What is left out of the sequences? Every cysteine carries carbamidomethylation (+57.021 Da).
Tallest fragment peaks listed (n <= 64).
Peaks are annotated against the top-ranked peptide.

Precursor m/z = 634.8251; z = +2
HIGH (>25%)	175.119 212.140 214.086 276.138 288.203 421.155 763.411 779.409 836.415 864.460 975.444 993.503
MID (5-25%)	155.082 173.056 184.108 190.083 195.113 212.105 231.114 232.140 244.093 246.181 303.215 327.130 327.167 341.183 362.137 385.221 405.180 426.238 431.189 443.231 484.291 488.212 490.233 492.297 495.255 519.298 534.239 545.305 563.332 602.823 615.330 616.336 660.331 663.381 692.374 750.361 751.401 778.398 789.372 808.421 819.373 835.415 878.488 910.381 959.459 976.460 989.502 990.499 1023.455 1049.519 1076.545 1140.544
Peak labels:
- 246.181: y2
- 519.298: y4
- 779.409: y6
- 878.488: y7
- 993.503: y8
- 1140.544: y9
- 276.138: b2
- 490.233: b4
- 750.361: b6
- 910.381: b7
- 1023.455: b8
- 1076.545: y9-64
- 212.140: b2-64
- 327.167: b3-64
- 426.238: b4-64
- 602.823: parent-64^2
- 362.137: internal M[+15.9949]DV
- 421.155: internal PYC
- 534.239: internal PYCI
Candidates:
1. KM[+15.9949]DVPYCIVK (0.99)
Modified residues: oxidation on M2; Calculated mass: 1267.6305 Da; Share of listed intensity explained: 37%; Order not shown by the fragments: P5-Y6, V9-K10

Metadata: The protein sample was treated with trypsin for digestion. Instrument | Q Exactive.